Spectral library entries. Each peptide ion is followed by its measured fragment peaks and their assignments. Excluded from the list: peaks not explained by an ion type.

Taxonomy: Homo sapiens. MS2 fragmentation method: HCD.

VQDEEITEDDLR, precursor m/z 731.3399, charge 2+
101.071	9	imm. Q
102.055	12	imm. E
158.091	2	y1-NH3+
175.119	24	y1+
200.139	10	a2+
211.108	30	b2-NH3+
217.081	4	int DE-CO
227.066	9	int DE-H2O
228.134	56	b2+
231.098	4	int TE
241.081	10	int EE-H2O
244.094	25	int QD
245.077	10	int DE
259.092	12	int EE
271.177	4	y2-NH3+
288.203	100	y2+
326.132	3	b3-NH3+
343.162	19	b3+
355.124	3	int QDE-H2O
356.109	9	int DEE-H2O
373.135	5	int QDE
374.122	15	int DEE
403.230	21	y3+
472.202	3	b4+
502.174	9	int QDEE
518.255	14	y4+
601.243	2	b5+
647.299	15	y5+
672.799	10	y11-H2O++
748.347	72	y6+
861.433	46	y7+
990.472	33	y8+
1119.513	30	y9+
1217.513	3	y10-NH3+
1234.543	97	y10+
1345.581	12	y11-NH3+
P(correct): 0.99